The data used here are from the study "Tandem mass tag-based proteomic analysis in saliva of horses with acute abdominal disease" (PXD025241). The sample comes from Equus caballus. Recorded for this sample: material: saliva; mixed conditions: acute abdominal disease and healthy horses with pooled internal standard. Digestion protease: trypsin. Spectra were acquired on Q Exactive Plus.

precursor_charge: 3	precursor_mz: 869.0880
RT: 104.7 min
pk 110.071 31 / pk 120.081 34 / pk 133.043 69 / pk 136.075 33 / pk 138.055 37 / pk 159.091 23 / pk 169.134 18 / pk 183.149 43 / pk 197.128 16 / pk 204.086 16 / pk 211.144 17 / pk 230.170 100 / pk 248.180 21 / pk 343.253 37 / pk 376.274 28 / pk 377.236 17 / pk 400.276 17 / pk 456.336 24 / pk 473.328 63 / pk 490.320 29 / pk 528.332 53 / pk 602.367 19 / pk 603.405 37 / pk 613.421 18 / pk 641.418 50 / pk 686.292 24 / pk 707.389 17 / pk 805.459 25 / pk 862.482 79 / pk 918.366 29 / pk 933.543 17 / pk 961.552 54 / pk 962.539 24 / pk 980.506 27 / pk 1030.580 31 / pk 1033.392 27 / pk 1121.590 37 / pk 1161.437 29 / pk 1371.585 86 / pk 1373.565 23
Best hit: [TMT6plex]-FLLSDGVC[Carbamidomethyl]IPIQDC[Carbamidomethyl]GC[Carbamidomethyl]THAGR
Posterior probability: 99%
Alternative assignments: n/a
Molecular formula: C107[13C]4H178N31[15N]O34S3 | Monoisotopic mass: 2604.2450 Da | Intensity explained: 51% | Cleavages seen: 11 of 20 | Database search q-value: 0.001 | Protein match: Fc gamma binding protein (FCGBP, A0A3Q2I7S8) | Protein positions: 2458-2478 | Residues whose order the peaks leave open: S4-D5, P10-I11, C14-R21
Fragment matches: 230.170 cleaved tag, 1371.585 y12, 862.482 b6, 133.043 Imm-C(cam), 961.552 b7, 603.405 b3, 1121.590 b8, 120.081 Imm-F, 110.071 Imm-H, 918.366 y8, 490.320 b2, 1161.437 y10, 1033.392 y9, 805.459 b5, 686.292 y12 2+, 377.236 b1